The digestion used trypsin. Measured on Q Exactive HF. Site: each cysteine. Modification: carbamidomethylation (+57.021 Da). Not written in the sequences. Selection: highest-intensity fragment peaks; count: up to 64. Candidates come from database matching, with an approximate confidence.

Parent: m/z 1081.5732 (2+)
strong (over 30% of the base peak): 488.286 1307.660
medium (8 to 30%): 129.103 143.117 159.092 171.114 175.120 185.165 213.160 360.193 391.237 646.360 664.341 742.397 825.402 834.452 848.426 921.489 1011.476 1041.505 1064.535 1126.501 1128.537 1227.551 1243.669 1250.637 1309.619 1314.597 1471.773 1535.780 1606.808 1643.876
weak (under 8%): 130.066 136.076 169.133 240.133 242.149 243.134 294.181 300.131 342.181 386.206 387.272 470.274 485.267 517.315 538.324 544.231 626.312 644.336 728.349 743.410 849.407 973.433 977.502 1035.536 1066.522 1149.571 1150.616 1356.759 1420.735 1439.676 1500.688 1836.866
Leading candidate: VLLETADLGTDLSGIM[Oxidation]TLQR [0.99]
Chemical formula: C92H160N24O33S
Calculated monoisotopic mass: 2161.1300 Da
Cleavages seen: 13 of 19
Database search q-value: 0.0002
Residues whose order the peaks leave open: V1-L2, E4-T5, D11-L12, G14-I15, T17-Q19
Annotated peaks:
m/z 175.120: y1+
m/z 517.315: y4+
m/z 664.341: y5+
m/z 834.452: y7+
m/z 921.489: y8+
m/z 1149.571: y10+
m/z 1250.637: y11+
m/z 1307.660: y12+
m/z 1420.735: y13+
m/z 1535.780: y14+
m/z 1606.808: y15+
m/z 1836.866: y17+
m/z 213.160: b2+
m/z 742.397: b7+
m/z 1243.669: y12-CH4SO+
m/z 1471.773: y14-CH4SO+
m/z 538.324: b5-H2O+
m/z 185.165: a2+